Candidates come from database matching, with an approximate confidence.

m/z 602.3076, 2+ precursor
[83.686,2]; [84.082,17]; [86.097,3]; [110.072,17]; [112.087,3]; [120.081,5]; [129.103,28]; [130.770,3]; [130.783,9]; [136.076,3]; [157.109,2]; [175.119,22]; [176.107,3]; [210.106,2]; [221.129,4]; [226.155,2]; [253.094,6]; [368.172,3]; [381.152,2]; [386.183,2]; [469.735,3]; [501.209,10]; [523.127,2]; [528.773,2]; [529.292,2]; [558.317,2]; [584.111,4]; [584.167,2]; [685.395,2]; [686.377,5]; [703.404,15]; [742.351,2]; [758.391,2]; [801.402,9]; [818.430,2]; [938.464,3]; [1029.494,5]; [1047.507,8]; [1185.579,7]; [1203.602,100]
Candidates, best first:
#1 FTHDQIMRR (99%)
Mods: none; Molecular formula: C51H82N18O14S; Precursor error: +2.3 ppm; Explained intensity: 69%; Bonds covered: 5 of 8
Assignments: imm L/I at 86.097, imm H at 110.072, imm R-17 at 112.087, imm F at 120.081, y1-18 at 157.109, y1 at 175.119, a2 at 221.129, b3-18 at 368.172, internal-HDQ at 381.152, b3 at 386.183, y7-17(2+) at 469.735, b4 at 501.209, y8(2+) at 528.773, internal-QIMR at 529.292, y4-17 at 558.317, y5-17 at 686.377, y5 at 703.404, b6 at 742.351, y6-17 at 801.402, y6 at 818.430, y7-17 at 938.464, b8 at 1029.494, p at 1203.602

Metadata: Organism: Homo sapiens. Conditions of this sample: material: leukemic blasts; clinical group: acute myeloid leukemia; extract: MHC class I peptides. These are peptides measured without any protease digest. Instrument used: Q Exactive HF.